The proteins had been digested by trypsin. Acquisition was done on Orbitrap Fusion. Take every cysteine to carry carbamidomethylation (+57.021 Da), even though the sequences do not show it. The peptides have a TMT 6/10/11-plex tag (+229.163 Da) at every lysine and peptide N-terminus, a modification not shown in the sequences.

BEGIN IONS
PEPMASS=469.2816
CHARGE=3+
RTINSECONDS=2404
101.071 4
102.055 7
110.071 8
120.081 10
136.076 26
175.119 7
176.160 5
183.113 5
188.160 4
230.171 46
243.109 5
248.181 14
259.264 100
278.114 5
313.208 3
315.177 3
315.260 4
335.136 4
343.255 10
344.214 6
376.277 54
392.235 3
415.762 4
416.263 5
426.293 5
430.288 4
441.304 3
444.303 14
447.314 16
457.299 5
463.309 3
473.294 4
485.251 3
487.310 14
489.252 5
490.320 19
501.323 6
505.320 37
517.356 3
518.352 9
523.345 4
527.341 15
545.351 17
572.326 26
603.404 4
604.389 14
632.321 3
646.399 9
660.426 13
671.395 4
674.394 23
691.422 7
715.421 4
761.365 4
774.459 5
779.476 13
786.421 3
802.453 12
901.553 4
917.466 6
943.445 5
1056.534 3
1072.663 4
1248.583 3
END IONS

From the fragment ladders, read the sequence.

A neutral mass of 1404.823 Da follows from the precursor at m/z 469.2816 with charge 3+.

The y series goes from the C-terminus, and its starting value is water plus a proton (19.018):
y1 376.277: +357.259 = K(+229.16)
y2 505.320: +129.043 = E
y3 604.389: +99.069 = V
Between the last y ion and the whole peptide (MH+): 801.44 = an unassigned stretch

b series from the N-terminal end, starting value H+ (1.007):
b1 343.255: +342.248 = L/I with the terminal +229.16
b2 444.303: +101.048 = T
b3 545.351: +101.048 = T
b4 674.394: +129.043 = E
b5 802.453: +128.059 = Q
Last b ion to whole peptide (MH+, less water): 585.37 = an unassigned stretch

The spectrum matches LTTEQVEK, whose calculated mass is 1404.823 Da. Caveat: nothing in these steps tells L from I.

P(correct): 99%
What each peak is:
101.071	Imm-Q
102.055	Imm-E
230.171	tag ion
315.260	a1+
343.255	b1+
376.277	y1+
426.293	b2-H2O+
444.303	b2+
487.310	y2-H2O+
505.320	y2+
517.356	a3+
527.341	b3-H2O+
545.351	b3+
604.389	y3+
646.399	a4+
674.394	b4+
715.421	y4-NH3+
774.459	a5+
802.453	b5+